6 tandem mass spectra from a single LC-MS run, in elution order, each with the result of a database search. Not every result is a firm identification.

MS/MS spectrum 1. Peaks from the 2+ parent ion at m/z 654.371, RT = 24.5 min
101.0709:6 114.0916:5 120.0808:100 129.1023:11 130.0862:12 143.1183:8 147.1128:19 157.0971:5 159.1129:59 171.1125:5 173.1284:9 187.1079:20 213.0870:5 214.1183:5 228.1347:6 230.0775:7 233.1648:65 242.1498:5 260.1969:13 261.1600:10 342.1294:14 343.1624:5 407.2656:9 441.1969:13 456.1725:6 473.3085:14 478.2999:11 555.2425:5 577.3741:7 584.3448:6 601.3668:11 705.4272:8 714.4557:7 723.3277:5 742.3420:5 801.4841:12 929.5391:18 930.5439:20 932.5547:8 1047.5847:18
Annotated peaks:
- 147.1128: y1+
- 260.1969: y2+
- 407.2656: y3+
- 478.2999: y4+
- 577.3741: y5+
- 705.4272: y6+
- 932.5547: y8+
- 1047.5847: y9+
- 261.1600: b2+
- 129.1023: y1-H2O+
- 130.0862: y1-NH3+
- 801.4841: y7-NH3+
- 233.1648: a2+
- 143.1183: internal VA-CO
- 171.1125: internal VA
- 228.1347: internal NL
- 230.0775: internal N(deam)N
- 242.1498: internal LQ
- 343.1624: internal IN(deam)N
- 101.0709: immonium Q
- 120.0808: immonium F
Peptide: FIN(deam)NLQVAFLK - very low or FIN(deam)NLQVAFIK - very low or FIN(deam)NIQVAFLK - very low

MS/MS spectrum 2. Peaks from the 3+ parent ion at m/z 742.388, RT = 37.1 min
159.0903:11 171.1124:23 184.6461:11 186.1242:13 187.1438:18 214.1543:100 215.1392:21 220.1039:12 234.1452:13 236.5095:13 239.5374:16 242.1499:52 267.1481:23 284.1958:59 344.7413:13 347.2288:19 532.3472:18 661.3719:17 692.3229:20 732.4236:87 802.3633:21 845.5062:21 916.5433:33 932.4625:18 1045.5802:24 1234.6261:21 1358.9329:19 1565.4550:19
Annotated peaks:
- 234.1452: y2+
- 347.2288: y3+
- 532.3472: y4+
- 732.4236: y6+
- 845.5062: y7+
- 916.5433: y8+
- 1045.5802: y9+
- 171.1124: b2+
- 284.1958: b3+
Peptide: IGIFFGTDSGNAEAIAEK(cam)ISK - medium or IGIFFGTDSGNAEAIAE(cam)KISK - very low

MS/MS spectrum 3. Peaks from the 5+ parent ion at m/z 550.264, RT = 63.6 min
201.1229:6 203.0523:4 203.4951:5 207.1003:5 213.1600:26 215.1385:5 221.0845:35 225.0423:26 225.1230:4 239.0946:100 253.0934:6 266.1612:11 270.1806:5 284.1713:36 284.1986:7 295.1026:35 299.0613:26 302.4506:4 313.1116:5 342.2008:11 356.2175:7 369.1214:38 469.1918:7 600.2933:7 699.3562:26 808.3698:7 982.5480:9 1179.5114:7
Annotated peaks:
- 284.1713: y2+
- 808.3698: y7+
- 213.1600: b2+
- 342.2008: b3+
- 699.3562: b6+
- 982.5480: b9+
- 266.1612: y2-H2O+
- 270.1806: internal GIV
- 284.1986: internal ILG
- 356.2175: internal LEL
Peptide: VLELEDILGIVGSGSC(cam)C(cam)HTGNHDHK - fairly high
Stretches of unproven order: V1-L2, L4-D6, I7-G9, I10-H18, T19-D23, H24-K25

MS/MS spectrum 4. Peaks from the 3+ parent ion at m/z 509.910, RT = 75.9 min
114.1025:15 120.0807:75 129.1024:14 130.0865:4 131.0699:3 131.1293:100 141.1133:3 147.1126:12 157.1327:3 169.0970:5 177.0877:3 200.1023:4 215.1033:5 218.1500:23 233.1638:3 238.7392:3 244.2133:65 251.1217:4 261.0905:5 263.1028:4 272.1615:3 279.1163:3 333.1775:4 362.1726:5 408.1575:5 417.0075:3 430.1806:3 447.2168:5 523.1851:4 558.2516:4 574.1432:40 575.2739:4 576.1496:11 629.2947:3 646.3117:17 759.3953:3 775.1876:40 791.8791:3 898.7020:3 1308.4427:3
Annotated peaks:
- 147.1126: y1+
- 218.1500: y2+
- 333.1775: y3+
- 447.2168: y4+
- 575.2739: y5+
- 646.3117: y6+
- 759.3953: y7+
- 215.1033: b2+
- 362.1726: b3+
- 129.1024: y1-H2O+
- 130.0865: y1-NH3+
- 430.1806: y4-NH3+
- 558.2516: y5-NH3+
- 629.2947: y6-NH3+
- 408.1575: internal FME
- 523.1851: internal DFME
- 120.0807: immonium F
Peptide: VDFMEFLAQNN(deam)AK - fairly high
Stretches of unproven order: V1-D2, M4-F6

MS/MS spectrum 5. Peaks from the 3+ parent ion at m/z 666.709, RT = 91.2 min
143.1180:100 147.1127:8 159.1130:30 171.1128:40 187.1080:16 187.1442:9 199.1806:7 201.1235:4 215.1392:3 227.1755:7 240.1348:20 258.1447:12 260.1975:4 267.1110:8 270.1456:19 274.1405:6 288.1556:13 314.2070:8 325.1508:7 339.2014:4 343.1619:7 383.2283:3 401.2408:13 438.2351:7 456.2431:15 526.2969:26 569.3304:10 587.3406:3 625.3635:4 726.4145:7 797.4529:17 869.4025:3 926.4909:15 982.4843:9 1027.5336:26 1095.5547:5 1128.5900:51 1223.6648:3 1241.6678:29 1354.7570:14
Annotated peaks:
- 147.1127: y1+
- 260.1975: y2+
- 526.2969: y4+
- 625.3635: y5+
- 726.4145: y6+
- 797.4529: y7+
- 926.4909: y8+
- 1027.5336: y9+
- 1128.5900: y10+
- 1241.6678: y11+
- 1354.7570: y12+
- 171.1128: b2+
- 258.1447: b3+
- 1223.6648: y11-H2O+
- 240.1348: b3-H2O+
- 339.2014: b4-H2O+
- 143.1180: a2+
- 159.1130: internal VS-CO
- 187.1080: internal VS
- 187.1442: internal LT-CO
- 199.1806: internal LL-CO
- 201.1235: internal SL
- 215.1392: internal LT
- 227.1755: internal LL
- 267.1110: internal HE
- 270.1456: internal SSL-H2O
- 274.1405: internal SVS
- 288.1556: internal SSL
- 314.2070: internal SLL
- 401.2408: internal SSLL
Peptide: AVSVSSLLLTTEATVHEIK - high
Stretches of unproven order: A1-V2, V4-L7, H16-E17

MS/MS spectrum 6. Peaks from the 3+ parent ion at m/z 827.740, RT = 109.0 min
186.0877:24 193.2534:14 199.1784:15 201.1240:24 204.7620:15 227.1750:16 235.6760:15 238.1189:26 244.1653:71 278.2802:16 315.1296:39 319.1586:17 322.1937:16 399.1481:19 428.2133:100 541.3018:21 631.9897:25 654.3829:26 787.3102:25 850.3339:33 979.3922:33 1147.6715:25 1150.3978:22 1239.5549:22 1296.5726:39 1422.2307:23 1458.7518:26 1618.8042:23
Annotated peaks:
- 850.3339: y7+
- 979.3922: y8+
- 1239.5549: y10+
- 1296.5726: y11+
- 186.0877: b2+
- 315.1296: b3+
- 428.2133: b4+
- 541.3018: b5+
- 654.3829: b6+
- 199.1784: internal IL-CO
- 227.1750: internal IL
Peptide: (cam)-GAEILIYPSAIGFLEEDSNEEK - low

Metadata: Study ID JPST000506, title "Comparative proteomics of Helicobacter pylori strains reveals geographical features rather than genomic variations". Experimental condition: organism: Helicobacter pylori. Digest: trypsin.